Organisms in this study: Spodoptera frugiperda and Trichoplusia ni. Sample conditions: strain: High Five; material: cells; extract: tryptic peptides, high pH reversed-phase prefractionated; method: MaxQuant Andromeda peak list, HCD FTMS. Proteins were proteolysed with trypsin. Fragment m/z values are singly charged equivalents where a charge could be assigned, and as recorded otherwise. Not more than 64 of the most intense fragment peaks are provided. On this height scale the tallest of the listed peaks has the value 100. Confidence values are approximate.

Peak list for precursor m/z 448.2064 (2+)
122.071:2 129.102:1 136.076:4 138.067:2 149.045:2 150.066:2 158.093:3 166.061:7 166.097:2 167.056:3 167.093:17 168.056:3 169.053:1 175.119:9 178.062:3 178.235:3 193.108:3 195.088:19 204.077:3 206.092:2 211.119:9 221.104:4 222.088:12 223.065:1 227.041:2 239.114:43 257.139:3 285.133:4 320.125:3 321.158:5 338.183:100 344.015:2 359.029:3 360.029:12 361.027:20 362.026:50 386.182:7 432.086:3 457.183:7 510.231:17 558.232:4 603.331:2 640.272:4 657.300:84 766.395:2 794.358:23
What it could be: {"THFGDYR": "high"}
Calculated monoisotopic mass: 894.3984 Da; Precursor mass error: -0.2 ppm; Intensity explained: 65%; Residues whose order the peaks leave open: G4-D5
What each peak is: {"y1": 175.119, "y2": 338.183, "y4": 510.231, "y5": 657.300, "y6": 794.358, "b2": 239.114, "b3": 386.182, "b5": 558.232, "y1-NH3": 158.093, "y2-NH3": 321.158, "y5-NH3": 640.272, "b2-H2O": 221.104, "a2": 211.119, "int HF-CO": 257.139, "int HF": 285.133, "int FGD": 320.125, "int HFGD": 457.183, "imm. Y": 136.076}